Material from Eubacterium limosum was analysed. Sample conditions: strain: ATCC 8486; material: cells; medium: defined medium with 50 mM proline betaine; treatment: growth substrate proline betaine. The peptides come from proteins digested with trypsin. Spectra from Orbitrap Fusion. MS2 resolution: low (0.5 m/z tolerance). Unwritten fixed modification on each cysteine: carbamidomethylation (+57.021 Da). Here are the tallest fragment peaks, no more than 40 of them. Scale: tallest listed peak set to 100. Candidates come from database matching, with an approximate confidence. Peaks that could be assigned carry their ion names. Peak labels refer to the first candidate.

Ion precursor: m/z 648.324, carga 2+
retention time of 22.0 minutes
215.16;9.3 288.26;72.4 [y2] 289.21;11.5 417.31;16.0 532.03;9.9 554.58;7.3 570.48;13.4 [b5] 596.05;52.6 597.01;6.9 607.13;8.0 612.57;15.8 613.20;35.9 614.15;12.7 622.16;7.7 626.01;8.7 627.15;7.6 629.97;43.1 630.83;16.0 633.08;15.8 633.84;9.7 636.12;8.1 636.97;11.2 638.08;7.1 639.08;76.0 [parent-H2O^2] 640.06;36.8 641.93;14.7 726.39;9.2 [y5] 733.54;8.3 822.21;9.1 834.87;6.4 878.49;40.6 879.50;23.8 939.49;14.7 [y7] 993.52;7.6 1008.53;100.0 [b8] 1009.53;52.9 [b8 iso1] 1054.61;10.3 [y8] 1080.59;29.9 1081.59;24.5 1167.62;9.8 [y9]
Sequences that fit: {"KLDNVCYDIR": "99%"}
PTMs: only the fixed ones
Calculated monoisotopic mass: 1294.6340 Da
Explained intensity: 41%
Bonds covered: 5 of 9
Precursor neutral mass: 1294.633 Da